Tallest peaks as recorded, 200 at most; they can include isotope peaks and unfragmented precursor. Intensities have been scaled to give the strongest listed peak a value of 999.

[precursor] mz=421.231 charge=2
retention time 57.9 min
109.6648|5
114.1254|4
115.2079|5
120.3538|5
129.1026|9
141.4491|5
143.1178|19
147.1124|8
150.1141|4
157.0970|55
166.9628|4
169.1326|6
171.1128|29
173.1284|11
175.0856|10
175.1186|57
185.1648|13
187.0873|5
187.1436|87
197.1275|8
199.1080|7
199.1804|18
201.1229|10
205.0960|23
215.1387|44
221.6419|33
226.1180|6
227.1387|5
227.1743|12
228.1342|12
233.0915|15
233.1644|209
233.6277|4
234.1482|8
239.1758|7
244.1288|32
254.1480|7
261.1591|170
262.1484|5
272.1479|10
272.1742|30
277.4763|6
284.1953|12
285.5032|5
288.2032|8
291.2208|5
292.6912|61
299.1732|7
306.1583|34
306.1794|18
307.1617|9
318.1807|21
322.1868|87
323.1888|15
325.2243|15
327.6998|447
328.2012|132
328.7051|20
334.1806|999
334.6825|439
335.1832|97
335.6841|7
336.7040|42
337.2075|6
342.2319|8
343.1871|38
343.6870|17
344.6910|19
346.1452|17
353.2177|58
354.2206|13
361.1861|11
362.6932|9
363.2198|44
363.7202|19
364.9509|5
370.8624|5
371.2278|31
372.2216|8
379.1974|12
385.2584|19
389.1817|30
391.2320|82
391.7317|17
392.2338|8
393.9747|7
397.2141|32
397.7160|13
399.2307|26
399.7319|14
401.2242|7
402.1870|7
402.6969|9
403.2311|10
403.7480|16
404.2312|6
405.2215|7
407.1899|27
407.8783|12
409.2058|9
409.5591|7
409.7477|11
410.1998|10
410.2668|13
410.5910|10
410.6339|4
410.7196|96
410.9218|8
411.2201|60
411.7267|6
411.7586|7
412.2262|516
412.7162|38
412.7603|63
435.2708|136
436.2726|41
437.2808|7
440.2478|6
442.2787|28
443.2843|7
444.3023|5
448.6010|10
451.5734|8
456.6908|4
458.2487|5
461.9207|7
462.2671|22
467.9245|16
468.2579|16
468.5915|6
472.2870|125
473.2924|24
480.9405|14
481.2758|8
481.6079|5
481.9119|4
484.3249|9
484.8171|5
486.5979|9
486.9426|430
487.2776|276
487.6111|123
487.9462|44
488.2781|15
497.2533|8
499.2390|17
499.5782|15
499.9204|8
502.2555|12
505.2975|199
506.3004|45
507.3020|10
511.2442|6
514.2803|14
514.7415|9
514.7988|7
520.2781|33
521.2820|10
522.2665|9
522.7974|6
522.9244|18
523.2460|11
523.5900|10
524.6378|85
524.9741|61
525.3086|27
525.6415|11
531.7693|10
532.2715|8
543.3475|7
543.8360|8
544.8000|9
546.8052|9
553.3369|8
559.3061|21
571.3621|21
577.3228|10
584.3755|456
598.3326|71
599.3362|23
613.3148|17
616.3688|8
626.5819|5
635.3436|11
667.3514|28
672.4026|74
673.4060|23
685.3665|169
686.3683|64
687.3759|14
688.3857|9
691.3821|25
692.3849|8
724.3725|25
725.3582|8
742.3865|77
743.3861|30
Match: VGSYIFR (0.98)
Mods: none
Chemical formula: C40H60N10O10
Calculated monoisotopic mass: 840.4494 Da
Share of listed intensity explained: 38%
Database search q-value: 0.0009
Measured neutral mass: 840.447 Da
Order not shown by the fragments: none
Explained peaks:
mz,ion
129.1026,a(2)
157.0970,b(2)
175.1186,y(1)
226.1180,b(3)-H2O
244.1288,b(3)
322.1868,y(2)
323.1888,y(2) iso1
334.1806,y(5)-H2O^2
334.6825,y(5)-H2O^2 iso1
335.1832,y(5)-H2O^2 iso2
335.6841,y(5)-H2O^2 iso3
343.1871,y(5)^2
343.6870,y(5)^2 iso1
362.6932,y(6)-H2O^2
379.1974,a(4)
389.1817,b(4)-H2O
407.1899,b(4)
412.2262,prec-H2O^2
412.7162,prec-NH3^2
435.2708,y(3)
436.2726,y(3) iso1
520.2781,b(5)
521.2820,b(5) iso1
598.3326,y(4)
599.3362,y(4) iso1
685.3665,y(5)
686.3683,y(5) iso1
687.3759,y(5) iso2
688.3857,y(5) iso3
724.3725,y(6)-H2O
725.3582,y(6)-NH3
742.3865,y(6)
743.3861,y(6) iso1

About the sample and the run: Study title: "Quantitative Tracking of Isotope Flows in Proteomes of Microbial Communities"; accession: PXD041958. Recorded for this sample: organism: acid mine drainage microbial community; material: biofilm; time: time point 0; setting: laboratory bioreactor, 40 °C, aerobic. The sample was digested using trypsin. Spectra were recorded on LTQ Orbitrap Velos using CID fragmentation.